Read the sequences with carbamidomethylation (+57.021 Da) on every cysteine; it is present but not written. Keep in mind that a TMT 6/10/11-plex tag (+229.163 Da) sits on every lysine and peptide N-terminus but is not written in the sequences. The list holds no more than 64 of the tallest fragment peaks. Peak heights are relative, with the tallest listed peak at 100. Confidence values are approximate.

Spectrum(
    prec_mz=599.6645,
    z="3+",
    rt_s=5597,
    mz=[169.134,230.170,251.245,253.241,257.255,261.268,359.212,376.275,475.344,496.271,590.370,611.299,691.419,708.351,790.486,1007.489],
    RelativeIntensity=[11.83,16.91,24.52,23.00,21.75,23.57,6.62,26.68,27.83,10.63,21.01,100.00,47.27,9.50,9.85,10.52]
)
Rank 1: EHDPVAEVTDVK
How sure: almost certain, 99%
Mods: only the fixed ones | Theoretical neutral mass: 1795.9722 Da | Backbone bonds with an ion: 9 of 11 | Species: Mytilus galloprovincialis | Precursor neutral mass: 1795.972 Da
Peaks accounted for:
  611.30 b3
  691.42 y4
  475.34 y2
  376.28 y1
  590.37 y3
  230.17 intact tag
  496.27 b2
  1007.49 b7
  790.49 y5
  708.35 b4
  359.21 b1

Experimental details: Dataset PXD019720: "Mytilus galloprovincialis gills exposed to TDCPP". Biological source: Mytilus galloprovincialis. Conditions of this sample: run type: fraction series; material: gills; mixed conditions: control, solvent control (acetone) and TDCPP 10 µg/L at 7 and 28 days; extract: high pH reversed-phase peptide fraction; fraction: fraction 1. The protease used was trypsin. MS/MS acquired on LTQ Orbitrap Elite.